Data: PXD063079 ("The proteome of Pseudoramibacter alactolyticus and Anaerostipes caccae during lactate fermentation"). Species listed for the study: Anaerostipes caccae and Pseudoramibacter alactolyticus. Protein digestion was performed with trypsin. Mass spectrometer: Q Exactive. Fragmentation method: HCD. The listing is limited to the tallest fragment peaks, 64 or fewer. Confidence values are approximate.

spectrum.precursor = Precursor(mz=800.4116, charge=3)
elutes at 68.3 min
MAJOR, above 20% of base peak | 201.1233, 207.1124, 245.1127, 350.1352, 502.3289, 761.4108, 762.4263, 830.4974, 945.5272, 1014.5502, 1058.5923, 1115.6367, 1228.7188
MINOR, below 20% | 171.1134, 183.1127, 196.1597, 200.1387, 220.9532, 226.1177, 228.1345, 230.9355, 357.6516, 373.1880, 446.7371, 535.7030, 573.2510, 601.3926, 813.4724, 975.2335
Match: AYDFC(+57.02)INSSLLGIDQTVELIK [fairly confident]
Mass error: +1.6 ppm
Matched intensity: 63%
Backbone bonds with an ion: 7 of 20
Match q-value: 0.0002
Protein's organism: Anaerostipes caccae
Neutral mass: 2398.213 Da
Ions assigned: 502.3289 y4, 601.3926 y5, 830.4974 y7, 945.5272 y8, 1115.6367 y10, 1228.7188 y11, 350.1352 b3, 813.4724 y7-NH3, 207.1124 a2, 171.1134 LG internal, 183.1127 SL-H2O internal, 200.1387 IN-CO internal, 201.1233 SL internal, 228.1345 IN internal